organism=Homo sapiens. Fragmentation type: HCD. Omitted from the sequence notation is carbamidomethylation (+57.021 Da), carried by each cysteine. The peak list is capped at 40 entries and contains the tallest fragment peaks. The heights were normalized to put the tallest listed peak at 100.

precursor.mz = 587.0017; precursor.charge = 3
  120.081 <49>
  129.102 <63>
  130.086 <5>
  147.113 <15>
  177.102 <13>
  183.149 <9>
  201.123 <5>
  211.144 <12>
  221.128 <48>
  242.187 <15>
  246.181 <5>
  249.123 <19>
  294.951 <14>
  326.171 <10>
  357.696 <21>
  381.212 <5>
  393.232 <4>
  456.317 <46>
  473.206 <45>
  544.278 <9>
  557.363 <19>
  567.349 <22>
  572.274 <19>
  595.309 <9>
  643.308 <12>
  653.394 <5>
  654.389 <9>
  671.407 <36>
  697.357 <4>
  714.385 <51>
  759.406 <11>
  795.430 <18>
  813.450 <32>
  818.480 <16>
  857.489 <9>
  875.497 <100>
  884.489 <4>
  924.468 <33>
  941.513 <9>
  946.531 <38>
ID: KIPLDM(ox)VAGFNTPLVK
Certainty: confident
Close rivals: n/a
PTMs: oxidation on M6; Molecular formula: C81H135N19O22S; Calculated monoisotopic mass: 1757.9750 Da; Precursor error: +4.7 ppm; Explained intensity: 78%; Cleavages seen: 11 of 15; Source protein: BPI fold-containing family B member 1 (BPIFB1, Q8TDL5); Position in protein: 111-126; Organism: Homo sapiens; Measured neutral mass: 1757.983 Da
Labelled peaks: 120.081: imm(F), 129.102: y1-H2O, 130.086: y1-NH3, 147.113: y1, 183.149: int IP-CO, 211.144: int IP, 242.187: b2, 246.181: y2, 326.171: int PLD, 357.696: b6++, 456.317: y4, 473.206: int PLDM(ox), 557.363: y5, 567.349: b5, 572.274: int PLDM(ox)V, 643.308: int PLDM(ox)VA, 653.394: y6-H2O, 671.407: y6, 697.357: b6-NH3, 714.385: b6, 759.406: y14++, 813.450: b7, 818.480: y7, 857.489: y8-H2O, 875.497: y8, 884.489: b8, 941.513: b9, 946.531: y9